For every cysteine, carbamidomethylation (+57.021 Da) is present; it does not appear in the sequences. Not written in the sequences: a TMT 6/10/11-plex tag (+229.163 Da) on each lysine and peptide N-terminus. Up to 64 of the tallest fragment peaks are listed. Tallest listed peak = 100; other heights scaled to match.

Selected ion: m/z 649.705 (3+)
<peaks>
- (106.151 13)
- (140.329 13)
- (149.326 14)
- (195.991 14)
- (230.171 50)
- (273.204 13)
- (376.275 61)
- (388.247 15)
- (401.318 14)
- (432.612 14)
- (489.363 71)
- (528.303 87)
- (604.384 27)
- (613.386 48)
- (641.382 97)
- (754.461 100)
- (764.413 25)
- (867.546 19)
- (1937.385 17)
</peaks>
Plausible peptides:
1. PSNLLLNTTCDLK - about even, 50%
2. PSNLLINTTCDLK - about even, 50%
Precursor neutral mass: 1946.093 Da
Peak identities (best match): cleaved tag 230.171; y1+ 376.275; y2+ 489.363; b3+ 528.303; y3+ 604.384; a4+ 613.386; b4+ 641.382; b5+ 754.461; y4+ 764.413; b6+ 867.546

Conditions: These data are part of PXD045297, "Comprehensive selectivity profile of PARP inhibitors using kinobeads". Origin (species): Homo sapiens. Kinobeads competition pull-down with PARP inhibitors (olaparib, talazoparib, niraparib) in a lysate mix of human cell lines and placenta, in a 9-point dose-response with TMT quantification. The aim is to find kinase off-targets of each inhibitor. Digest: trypsin.